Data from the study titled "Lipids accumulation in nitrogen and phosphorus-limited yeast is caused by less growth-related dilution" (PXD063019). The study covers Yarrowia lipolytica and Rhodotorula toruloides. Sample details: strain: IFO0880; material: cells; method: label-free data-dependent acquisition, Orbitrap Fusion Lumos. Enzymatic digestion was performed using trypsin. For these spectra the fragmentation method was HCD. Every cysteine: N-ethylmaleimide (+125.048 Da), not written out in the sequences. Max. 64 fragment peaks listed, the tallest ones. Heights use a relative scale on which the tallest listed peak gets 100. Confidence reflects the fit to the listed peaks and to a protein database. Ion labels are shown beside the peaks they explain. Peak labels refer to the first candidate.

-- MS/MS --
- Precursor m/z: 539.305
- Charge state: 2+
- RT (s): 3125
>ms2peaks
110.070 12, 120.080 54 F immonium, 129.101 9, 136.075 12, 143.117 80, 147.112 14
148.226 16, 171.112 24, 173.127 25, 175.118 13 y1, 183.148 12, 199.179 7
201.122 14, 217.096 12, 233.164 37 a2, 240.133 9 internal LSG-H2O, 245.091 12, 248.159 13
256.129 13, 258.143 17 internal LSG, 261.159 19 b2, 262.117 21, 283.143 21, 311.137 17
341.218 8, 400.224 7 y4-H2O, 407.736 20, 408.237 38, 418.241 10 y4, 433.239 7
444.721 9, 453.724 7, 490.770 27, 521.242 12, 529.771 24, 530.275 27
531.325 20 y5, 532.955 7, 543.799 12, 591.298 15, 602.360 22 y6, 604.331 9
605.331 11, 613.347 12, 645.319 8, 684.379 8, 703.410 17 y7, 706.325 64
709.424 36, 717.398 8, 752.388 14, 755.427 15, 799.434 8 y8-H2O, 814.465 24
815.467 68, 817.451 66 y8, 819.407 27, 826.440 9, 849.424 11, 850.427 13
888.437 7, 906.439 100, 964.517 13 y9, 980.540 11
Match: IFNTALSGVR
Estimated confidence: confident
Not ruled out: nothing close
Mods: none
Chemical formula: C48H80N14O14
Calculated monoisotopic mass: 1076.5978 Da
Intensity explained: 24%
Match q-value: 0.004
Measured neutral mass: 1076.595 Da
Order not shown by the fragments: S7-V9